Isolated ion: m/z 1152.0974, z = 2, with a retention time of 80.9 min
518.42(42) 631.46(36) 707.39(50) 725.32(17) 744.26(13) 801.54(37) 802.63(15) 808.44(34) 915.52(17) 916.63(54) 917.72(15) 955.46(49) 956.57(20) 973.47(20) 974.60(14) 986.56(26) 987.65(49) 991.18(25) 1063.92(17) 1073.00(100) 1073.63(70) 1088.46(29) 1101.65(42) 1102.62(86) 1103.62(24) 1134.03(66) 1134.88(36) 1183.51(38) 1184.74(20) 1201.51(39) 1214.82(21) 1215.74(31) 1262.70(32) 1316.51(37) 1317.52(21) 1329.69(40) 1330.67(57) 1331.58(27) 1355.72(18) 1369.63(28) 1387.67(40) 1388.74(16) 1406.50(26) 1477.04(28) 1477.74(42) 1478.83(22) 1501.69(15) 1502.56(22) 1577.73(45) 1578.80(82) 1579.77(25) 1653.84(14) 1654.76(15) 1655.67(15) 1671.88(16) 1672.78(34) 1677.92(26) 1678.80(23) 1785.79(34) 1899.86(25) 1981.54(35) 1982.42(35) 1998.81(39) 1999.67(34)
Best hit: GTPQIEVTFDIDAN[Deamidated]GILNVSAK (fairly high)
Elemental formula: C101H163N25O36
Calculated mass: 2302.1693 Da
Share of listed intensity explained: 67%
Bonds covered: 15 of 21
Precursor neutral mass: 2302.180 Da
Residues the ladder does not order: G1-T2, P3-E6, S20-K22
Peak assignments: 1073.00 y20++, 1102.62 y11, 1578.80 y15, 1330.67 y13, 916.63 y9, 707.39 b7-H2O, 955.46 b9-H2O, 987.65 y10, 518.42 y5, 1477.74 y14, 1387.67 b13, 1201.51 b11, 1998.81 b19, 1183.51 b11-H2O, 801.54 y8, 1316.51 b12, 631.46 y6, 1672.78 b16, 1785.79 b17, 1999.67 b19 isotope, 808.44 b8-H2O, 1215.74 y12, 1088.46 b10, 1369.63 b13-H2O, 1331.58 y13 isotope, 1677.92 y16, 1899.86 b18, 1579.77 y15 isotope, 1103.62 y11 isotope, 1678.80 y16 isotope, 1478.83 y14 isotope, 1502.56 b14, 1317.52 b12 isotope, 973.47 b9, 725.32 b7, 1388.74 b13 isotope, 917.72 y9 isotope, 802.63 y8 isotope, 974.60 b9 isotope, 744.26 y7

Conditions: Cleaved with trypsin. The mass spectrometer used was LTQ Orbitrap, with CID as the fragmentation method. MS2 resolution: low (0.5 m/z tolerance).